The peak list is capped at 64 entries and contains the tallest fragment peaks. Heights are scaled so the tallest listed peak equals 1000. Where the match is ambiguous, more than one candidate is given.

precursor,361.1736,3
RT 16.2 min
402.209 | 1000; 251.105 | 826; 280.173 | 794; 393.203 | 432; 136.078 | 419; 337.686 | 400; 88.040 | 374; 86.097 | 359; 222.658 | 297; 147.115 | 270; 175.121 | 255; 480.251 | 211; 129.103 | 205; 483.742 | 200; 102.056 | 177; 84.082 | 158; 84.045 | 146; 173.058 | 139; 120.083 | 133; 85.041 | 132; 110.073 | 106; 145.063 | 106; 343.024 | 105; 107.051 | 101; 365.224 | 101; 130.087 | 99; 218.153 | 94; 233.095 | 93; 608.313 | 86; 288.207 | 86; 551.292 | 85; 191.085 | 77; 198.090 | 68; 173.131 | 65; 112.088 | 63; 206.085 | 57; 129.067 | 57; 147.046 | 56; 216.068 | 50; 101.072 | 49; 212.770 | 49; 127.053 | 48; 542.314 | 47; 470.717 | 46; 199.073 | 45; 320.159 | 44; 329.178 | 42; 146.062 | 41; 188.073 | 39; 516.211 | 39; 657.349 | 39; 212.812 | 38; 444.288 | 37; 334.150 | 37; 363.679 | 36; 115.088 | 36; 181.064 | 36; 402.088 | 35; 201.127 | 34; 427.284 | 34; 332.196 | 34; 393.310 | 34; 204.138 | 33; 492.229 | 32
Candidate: DYEDDRLR
Est. probability: 99%
Mods: none; Monoisotopic mass: 1080.4836 Da; Matched intensity: 63%; Bonds covered: 7 of 7; Source protein: Matrin-3 (MATR3, P43243); Location: 218-225; Organism: Homo sapiens; Measured neutral mass: 1080.499 Da; Order not fixed by the main ion series: none
Explained peaks: 84.045 immonium E-H2O, 86.097 immonium L/I, 88.040 a1, 102.056 immonium E, 112.088 immonium R-NH3, 136.078 immonium Y, 175.121 y1, 222.658 y3²⁺, 251.105 a2, 280.173 y4²⁺, 288.207 y2, 337.686 y5²⁺, 393.203 y6-H2O²⁺, 402.209 y6²⁺, 427.284 y3-NH3, 483.742 y7²⁺, 516.211 internal-EDDR, 542.314 y4-NH3

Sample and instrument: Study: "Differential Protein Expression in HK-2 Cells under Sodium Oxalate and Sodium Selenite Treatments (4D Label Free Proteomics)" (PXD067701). Biological source: Homo sapiens. Recorded for this sample: strain: HK-2; material: cells. Proteolysis: trypsin. Spectra were acquired by HCD fragmentation; the instrument was Q Exactive.